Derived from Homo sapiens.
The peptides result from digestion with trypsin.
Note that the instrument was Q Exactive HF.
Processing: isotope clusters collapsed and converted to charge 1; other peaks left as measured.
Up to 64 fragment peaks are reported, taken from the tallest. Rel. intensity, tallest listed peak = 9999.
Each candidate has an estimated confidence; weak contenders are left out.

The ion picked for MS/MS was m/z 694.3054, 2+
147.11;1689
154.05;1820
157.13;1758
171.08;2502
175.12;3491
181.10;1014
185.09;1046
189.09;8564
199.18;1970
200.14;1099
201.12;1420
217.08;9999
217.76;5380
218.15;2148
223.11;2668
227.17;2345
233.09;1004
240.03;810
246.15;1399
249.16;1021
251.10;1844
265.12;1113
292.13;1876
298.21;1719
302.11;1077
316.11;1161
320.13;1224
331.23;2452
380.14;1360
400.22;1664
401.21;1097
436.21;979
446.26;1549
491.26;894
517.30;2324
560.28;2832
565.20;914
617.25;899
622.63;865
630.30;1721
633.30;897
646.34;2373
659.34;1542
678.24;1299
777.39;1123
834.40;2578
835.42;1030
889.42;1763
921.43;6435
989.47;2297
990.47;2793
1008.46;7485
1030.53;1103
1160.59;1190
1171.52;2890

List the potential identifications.
SEYSSGMEADIAK
Estimated confidence: very strong, 99%

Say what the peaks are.
y1 at 147.11, a2 at 189.09, y2-H2O at 200.14, y2-NH3 at 201.12, b2 at 217.08, y2 at 218.15, internal YS-CO at 223.11, internal YS-H2O at 233.09, internal YS at 251.10, internal EAD at 316.11, y3 at 331.23, b3 at 380.14, y4 at 446.26, y5 at 517.30, y6 at 646.34, y7 at 777.39, y8 at 834.40, y9 at 921.43, y10 at 1008.46, y11 at 1171.52

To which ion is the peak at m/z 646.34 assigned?
At m/z 646.34 the ion is y6, which denotes the last 6 residues (EADIAK), charge 1+.

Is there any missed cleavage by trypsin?
None.

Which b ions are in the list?
b2 and b3.